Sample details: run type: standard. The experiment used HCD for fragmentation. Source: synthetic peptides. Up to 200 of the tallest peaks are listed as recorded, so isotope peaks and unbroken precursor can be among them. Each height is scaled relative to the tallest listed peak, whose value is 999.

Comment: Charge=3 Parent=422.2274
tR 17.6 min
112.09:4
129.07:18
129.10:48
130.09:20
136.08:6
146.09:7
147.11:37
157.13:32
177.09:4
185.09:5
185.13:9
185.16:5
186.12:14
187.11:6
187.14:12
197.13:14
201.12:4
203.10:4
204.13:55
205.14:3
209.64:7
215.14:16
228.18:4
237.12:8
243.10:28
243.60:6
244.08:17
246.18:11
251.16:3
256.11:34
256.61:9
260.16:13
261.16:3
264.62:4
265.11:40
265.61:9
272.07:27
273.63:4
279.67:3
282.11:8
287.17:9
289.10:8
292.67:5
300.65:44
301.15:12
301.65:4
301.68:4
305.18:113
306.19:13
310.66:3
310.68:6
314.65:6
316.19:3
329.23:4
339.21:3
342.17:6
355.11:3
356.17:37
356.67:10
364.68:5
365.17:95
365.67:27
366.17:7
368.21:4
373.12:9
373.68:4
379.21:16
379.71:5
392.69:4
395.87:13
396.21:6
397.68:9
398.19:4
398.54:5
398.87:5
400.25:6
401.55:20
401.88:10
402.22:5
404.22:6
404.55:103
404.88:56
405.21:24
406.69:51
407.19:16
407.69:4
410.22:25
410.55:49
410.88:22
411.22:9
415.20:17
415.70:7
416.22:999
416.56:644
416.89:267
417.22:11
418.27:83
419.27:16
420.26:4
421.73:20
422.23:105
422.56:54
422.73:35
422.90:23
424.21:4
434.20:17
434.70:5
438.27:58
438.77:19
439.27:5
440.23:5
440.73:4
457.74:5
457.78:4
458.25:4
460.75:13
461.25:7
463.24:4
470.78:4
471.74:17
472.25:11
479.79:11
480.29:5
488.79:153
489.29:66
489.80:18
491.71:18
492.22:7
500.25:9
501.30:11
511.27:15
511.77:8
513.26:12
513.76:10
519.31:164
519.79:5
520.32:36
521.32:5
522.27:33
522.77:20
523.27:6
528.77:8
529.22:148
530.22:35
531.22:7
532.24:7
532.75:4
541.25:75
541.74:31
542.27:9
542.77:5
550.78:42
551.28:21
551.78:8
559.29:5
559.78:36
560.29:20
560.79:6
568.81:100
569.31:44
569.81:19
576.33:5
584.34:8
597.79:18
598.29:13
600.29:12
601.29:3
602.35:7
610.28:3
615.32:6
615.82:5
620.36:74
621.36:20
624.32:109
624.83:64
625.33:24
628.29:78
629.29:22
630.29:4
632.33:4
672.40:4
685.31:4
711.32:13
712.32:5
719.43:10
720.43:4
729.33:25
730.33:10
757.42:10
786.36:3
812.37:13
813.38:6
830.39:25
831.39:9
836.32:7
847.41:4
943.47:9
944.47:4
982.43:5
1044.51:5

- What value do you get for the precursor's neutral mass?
  1263.660 Da; that is (m/z − 1.00728) times 3.

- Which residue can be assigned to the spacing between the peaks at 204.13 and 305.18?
  Peak-to-peak difference 101.05; matches threonine (T), residue mass 101.05.

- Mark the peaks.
  * 112.09 = imm. R-NH3
* 129.10 = y_1-H2O
* 130.09 = y_1-NH3
* 147.11 = y_1
* 185.09 = internal-TT-H2O
* 186.12 = y_2-H2O
* 187.11 = y_2-NH3
* 187.14 = internal-TL-CO
* 197.13 = internal-TL-H2O
* 201.12 = y_4-NH3++
* 203.10 = internal-TT
* 204.13 = y_2
* 205.14 = y_2 iso1
* 209.64 = y_4++
* 215.14 = internal-TL
* 251.16 = y_5-H2O++
* 260.16 = y_5++
* 264.62 = b_4-H2O++
* 265.11 = b_4-NH3++
* 265.61 = b_4-NH3++ iso1
* 272.07 = b_2-NH3
* 273.63 = b_4++
* 287.17 = y_3-H2O
* 289.10 = b_2
* 301.68 = y_6-H2O++
* 305.18 = y_3
* 306.19 = y_3 iso1
* 310.68 = y_6++
* 314.65 = b_5-NH3++
* 316.19 = internal-TTL
* 364.68 = b_6-H2O++
* 365.17 = b_6-NH3++
* 365.67 = b_6-NH3++ iso1
* 366.17 = b_6-NH3++ iso2
* 373.12 = b_3-NH3
* 373.68 = b_6++
* 400.25 = y_4-H2O
* 415.20 = b_7-H2O++
* 415.70 = b_7-H2O++ iso1
* 416.22 = p-H2O+++
* 416.56 = p-H2O+++ iso1
* 416.89 = p-H2O+++ iso2
* 418.27 = y_4
* 419.27 = y_4 iso1
* 422.23 = p+++
* 422.56 = p+++ iso1
* 422.90 = p+++ iso2
* 424.21 = b_7++
* 438.27 = y_8++
* 438.77 = y_8++ iso1
* 439.27 = y_8++ iso2
* 471.74 = b_8-H2O++
* 472.25 = b_8-H2O++ iso1
* 479.79 = y_9-H2O++
* 480.29 = y_9-H2O++ iso1
* 488.79 = y_9++
* 489.29 = y_9++ iso1
* 489.80 = y_9++ iso2
* 501.30 = y_5-H2O
* 519.31 = y_5
* 520.32 = y_5 iso1
* 521.32 = y_5 iso2
* 522.27 = b_9-H2O++
* 522.77 = b_9-H2O++ iso1
* 523.27 = b_9-H2O++ iso2
* 529.22 = b_4-NH3
* 530.22 = b_4-NH3 iso1
* 550.78 = b_10-H2O++
* 551.28 = b_10-H2O++ iso1
* 551.78 = b_10-H2O++ iso2
* 559.78 = b_10++
* 560.29 = b_10++ iso1
* 560.79 = b_10++ iso2
* 568.81 = y_10++
* 569.31 = y_10++ iso1
* 569.81 = y_10++ iso2
* 602.35 = y_6-H2O
* 620.36 = y_6
* 621.36 = y_6 iso1
* 628.29 = b_5-NH3
* 629.29 = b_5-NH3 iso1
* 719.43 = y_7
* 720.43 = y_7 iso1
* 729.33 = b_6-NH3
* 730.33 = b_6-NH3 iso1
* 830.39 = b_7-NH3
* 831.39 = b_7-NH3 iso1
* 847.41 = b_7
* 943.47 = b_8-NH3
* 944.47 = b_8-NH3 iso1
* 1044.51 = b_9-NH3

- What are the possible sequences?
  - QC(cam)TRVTTLTGK (0.99)

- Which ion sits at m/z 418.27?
  What appears at m/z 418.27 is y_4, namely the last 4 residues (LTGK), charge 1+.

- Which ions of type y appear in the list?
  y1, y2, y3, y4, y5, y6, y7, y8, y9 and y10.